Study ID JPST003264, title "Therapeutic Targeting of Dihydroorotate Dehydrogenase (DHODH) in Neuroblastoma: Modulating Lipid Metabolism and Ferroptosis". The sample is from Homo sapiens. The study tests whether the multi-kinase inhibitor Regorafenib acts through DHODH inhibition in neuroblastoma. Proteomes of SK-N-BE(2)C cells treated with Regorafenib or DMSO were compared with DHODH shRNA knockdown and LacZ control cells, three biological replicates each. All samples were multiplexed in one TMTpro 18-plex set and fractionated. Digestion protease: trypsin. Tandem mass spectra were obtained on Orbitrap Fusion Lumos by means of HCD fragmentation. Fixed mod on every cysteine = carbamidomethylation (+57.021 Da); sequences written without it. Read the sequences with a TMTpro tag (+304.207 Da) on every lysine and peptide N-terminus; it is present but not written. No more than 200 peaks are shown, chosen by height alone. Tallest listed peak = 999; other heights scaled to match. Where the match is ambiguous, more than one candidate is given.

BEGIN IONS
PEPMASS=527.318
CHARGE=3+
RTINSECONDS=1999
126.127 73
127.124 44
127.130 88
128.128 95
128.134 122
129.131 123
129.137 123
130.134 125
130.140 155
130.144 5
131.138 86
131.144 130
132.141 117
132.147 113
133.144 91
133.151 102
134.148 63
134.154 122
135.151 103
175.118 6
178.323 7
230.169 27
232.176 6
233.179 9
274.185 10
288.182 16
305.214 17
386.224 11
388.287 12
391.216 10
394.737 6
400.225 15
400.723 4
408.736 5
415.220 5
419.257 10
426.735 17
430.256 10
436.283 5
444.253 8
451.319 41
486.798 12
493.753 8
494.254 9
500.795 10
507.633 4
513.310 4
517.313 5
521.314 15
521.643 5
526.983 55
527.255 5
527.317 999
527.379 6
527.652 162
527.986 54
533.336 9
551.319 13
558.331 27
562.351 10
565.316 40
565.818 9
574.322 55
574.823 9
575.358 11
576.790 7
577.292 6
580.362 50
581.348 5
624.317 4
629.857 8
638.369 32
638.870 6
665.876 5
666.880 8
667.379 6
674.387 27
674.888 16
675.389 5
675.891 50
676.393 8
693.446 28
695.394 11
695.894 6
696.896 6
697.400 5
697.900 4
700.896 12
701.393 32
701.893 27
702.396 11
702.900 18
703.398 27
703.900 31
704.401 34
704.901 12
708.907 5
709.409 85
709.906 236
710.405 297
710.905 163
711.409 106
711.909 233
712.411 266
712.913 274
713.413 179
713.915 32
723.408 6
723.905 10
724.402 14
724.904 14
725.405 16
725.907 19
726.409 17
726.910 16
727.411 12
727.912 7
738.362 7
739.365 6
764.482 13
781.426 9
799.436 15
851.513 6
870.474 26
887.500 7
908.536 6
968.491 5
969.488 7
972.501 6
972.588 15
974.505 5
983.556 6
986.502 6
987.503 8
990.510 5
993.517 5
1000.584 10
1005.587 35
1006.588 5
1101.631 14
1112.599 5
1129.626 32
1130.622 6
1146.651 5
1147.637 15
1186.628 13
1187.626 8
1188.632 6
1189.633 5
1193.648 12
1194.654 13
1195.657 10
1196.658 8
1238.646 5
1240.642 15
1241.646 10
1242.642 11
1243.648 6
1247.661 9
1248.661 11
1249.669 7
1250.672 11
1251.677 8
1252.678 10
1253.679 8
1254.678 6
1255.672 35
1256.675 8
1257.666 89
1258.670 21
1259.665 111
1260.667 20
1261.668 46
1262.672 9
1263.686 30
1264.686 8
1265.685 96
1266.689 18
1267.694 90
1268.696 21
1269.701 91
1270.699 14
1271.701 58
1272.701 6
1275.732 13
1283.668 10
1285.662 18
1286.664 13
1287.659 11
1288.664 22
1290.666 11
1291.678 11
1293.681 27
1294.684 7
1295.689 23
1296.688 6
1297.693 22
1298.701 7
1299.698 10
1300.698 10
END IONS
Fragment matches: 126.127 = tag reporter, 127.124 = tag reporter, 127.130 = tag reporter, 128.128 = tag reporter, 128.134 = tag reporter, 129.131 = tag reporter, 129.137 = tag reporter, 130.134 = tag reporter, 130.140 = tag reporter, 130.144 = tag reporter, 131.138 = tag reporter, 131.144 = tag reporter, 132.141 = tag reporter, 132.147 = tag reporter, 133.144 = tag reporter, 133.151 = tag reporter, 134.148 = tag reporter, 134.154 = tag reporter, 135.151 = tag reporter, 288.182 = b2^2+, 305.214 = whole tag, 400.225 = b5-NH3^2+, 400.723 = b5-NH3^2+ M+1, 408.736 = b5^2+, 419.257 = b1, 444.253 = b6^2+, 451.319 = y1, 500.795 = b7^2+, 521.314 = precursor-H2O^3+, 527.317 = precursor^3+, 527.652 = precursor^3+ M+1, 527.986 = precursor^3+ M+2, 558.331 = b2-NH3, 562.351 = y2-H2O, 565.316 = b8^2+, 565.818 = b8^2+ M+1, 575.358 = b2, 580.362 = y2, 581.348 = y8^2+, 693.446 = y3, 712.411 = b4-NH3, 713.413 = b4-NH3 M+1, 764.482 = y4, 799.436 = b5-NH3, 851.513 = y5, 870.474 = b6-NH3, 887.500 = b6, 908.536 = y6, 972.588 = a7, 983.556 = b7-NH3, 1000.584 = b7, 1005.587 = y7, 1006.588 = y7 M+1, 1101.631 = a8, 1112.599 = b8-NH3, 1129.626 = b8, 1130.622 = b8 M+1
Top hit: NRPGSALEK
Certainty: firm
PTMs: only the fixed ones
Chemical formula: C56[13C]14H120N16[15N]4O20
Intensity explained: 53%
Bonds covered: 8 of 8
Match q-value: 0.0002
Protein: Cytochrome b-c1 complex subunit 1, mitochondrial (UQCRC1, P31930)
Protein positions: 103-111
Taxon: Homo sapiens
Precursor neutral mass: 1578.932 Da
Residues the ladder does not order: none